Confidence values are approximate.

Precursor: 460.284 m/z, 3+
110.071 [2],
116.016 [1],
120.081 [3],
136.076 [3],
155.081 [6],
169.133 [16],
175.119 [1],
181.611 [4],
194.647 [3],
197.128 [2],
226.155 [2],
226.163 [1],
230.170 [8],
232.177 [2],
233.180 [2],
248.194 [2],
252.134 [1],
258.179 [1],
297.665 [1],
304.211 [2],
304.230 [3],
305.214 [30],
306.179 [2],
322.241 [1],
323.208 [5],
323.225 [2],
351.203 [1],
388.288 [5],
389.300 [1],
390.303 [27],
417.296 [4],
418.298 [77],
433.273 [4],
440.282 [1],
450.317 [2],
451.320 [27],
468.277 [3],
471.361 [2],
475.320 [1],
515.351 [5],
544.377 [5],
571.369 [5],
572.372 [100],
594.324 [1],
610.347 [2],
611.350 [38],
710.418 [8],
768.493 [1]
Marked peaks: 451.32 y1+ +K(tmtpro); 226.16 y1++; 611.35 y2+ +C(cam); 306.18 y2++; 710.42 y3+ +V; 418.30 b1+ +(tmtpro)-I; 515.35 b2+ +P; 572.37 b3+ +G; 768.49 b5+ +PV; 594.32 y2-NH3+; 297.67 y2-NH3++; 390.30 a1+; 544.38 a3+; 155.08 internal PG; 169.13 internal PV-CO; 197.13 internal PV; 252.13 internal PGP; 351.20 internal PGPV; 305.21 tag ion
Interpretation: (tmtpro)-IPGPVC(cam)K(tmtpro) - very strong
Formula: C50[13C]14H109N11[15N]4O15S
Monoisotopic mass: 1377.8299 Da
Explained intensity: 83%
Source protein: Ribosome biogenesis protein BRX1 homolog (BRIX1, Q8TDN6)
Protein positions: 47-53
Residues the ladder does not order: none

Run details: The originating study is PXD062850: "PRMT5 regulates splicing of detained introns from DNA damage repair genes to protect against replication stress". Sample species: Homo sapiens. The peptides result from digestion with trypsin. Spectra from Orbitrap Eclipse, fragmentation method HCD.